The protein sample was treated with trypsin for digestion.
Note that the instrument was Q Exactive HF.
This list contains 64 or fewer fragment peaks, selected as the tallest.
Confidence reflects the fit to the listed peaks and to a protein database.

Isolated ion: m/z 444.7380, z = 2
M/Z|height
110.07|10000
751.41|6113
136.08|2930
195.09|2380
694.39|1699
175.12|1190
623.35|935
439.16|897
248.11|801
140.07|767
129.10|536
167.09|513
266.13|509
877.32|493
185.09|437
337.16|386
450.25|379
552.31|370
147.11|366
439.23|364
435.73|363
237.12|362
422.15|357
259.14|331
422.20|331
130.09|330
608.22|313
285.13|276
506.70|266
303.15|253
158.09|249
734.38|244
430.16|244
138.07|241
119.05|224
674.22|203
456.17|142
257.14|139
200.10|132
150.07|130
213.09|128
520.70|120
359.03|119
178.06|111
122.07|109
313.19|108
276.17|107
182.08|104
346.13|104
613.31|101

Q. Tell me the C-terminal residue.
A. Residue: arginine (R).

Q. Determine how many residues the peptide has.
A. The peptide has 8 residues.

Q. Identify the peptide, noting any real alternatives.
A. HGAALYTR
Estimated probability: 99%

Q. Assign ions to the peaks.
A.
| m/z | ion |
|---|---|
| 110.07 | imm H |
| 136.08 | imm Y |
| 158.09 | y1-NH3 |
| 167.09 | a2 |
| 175.12 | y1 |
| 195.09 | b2 |
| 200.10 | int. GAA |
| 248.11 | b3-H2O |
| 259.14 | y2-NH3 |
| 266.13 | b3 |
| 276.17 | y2 |
| 313.19 | int. GAAL |
| 337.16 | b4 |
| 422.20 | y3-NH3 |
| 435.73 | precursor-H2O++ |
| 439.23 | y3 |
| 450.25 | b5 |
| 552.31 | y4 |
| 613.31 | b6 |
| 623.35 | y5 |
| 694.39 | y6 |
| 734.38 | y7-NH3 |
| 751.41 | y7 |

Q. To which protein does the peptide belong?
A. Calsyntenin-3 (CLSTN3, Q9BQT9), residues 769 to 776.